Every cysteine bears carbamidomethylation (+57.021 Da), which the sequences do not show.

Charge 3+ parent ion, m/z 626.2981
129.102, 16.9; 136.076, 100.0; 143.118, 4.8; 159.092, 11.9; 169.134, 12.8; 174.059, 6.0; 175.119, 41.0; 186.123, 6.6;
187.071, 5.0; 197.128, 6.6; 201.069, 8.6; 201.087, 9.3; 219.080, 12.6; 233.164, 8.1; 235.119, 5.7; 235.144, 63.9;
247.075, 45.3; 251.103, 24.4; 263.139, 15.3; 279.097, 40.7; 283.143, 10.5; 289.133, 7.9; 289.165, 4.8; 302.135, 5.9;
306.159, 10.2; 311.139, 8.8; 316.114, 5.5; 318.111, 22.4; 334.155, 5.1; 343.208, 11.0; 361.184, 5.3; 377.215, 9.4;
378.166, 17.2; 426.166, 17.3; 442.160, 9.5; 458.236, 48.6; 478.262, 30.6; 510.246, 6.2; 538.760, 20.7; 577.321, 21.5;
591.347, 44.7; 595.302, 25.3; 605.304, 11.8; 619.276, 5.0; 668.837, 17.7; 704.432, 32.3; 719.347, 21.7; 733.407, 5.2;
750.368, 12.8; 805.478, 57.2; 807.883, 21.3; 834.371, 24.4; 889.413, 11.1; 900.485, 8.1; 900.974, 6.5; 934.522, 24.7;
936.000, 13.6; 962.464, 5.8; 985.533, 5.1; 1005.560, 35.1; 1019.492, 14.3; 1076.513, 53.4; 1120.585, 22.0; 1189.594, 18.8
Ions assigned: 136.076 = Y immonium, 175.119 = y(1), 186.123 = GK internal, 187.071 = AD internal, 235.144 = a(2), 251.103 = YD-CO internal, 263.139 = b(2), 279.097 = YD internal, 283.143 = YF-CO internal, 311.139 = YF internal, 361.184 = y(3), 378.166 = b(3), 426.166 = DYF internal, 442.160 = YDY internal, 458.236 = y(4), 510.246 = y(9) 2+, 538.760 = y(10) 2+, 595.302 = y(11) 2+, 605.304 = y(5), 668.837 = y(12) 2+, 719.347 = y(6), 750.368 = y(13) 2+, 807.883 = y(14) 2+, 834.371 = y(7), 889.413 = y(15) 2+, 962.464 = y(8), 1019.492 = y(9), 1076.513 = y(10), 1189.594 = y(11)
Best hit: VYDYFLGGKDNFPADR
Posterior probability: 0.99
Error: -3.6 ppm
Share of listed intensity explained: 56%
Backbone bonds with an ion: 14 of 15
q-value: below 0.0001
Protein match: Methyltransferase (FRAAL4035, Q0RIJ1)
Organism: Frankia alni

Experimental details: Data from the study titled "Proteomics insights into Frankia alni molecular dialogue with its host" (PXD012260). The sample was taken from Frankia alni ACN14a. The sample: strain: ACN14a. Peptides were generated by digestion with trypsin. Which instrument? Q Exactive.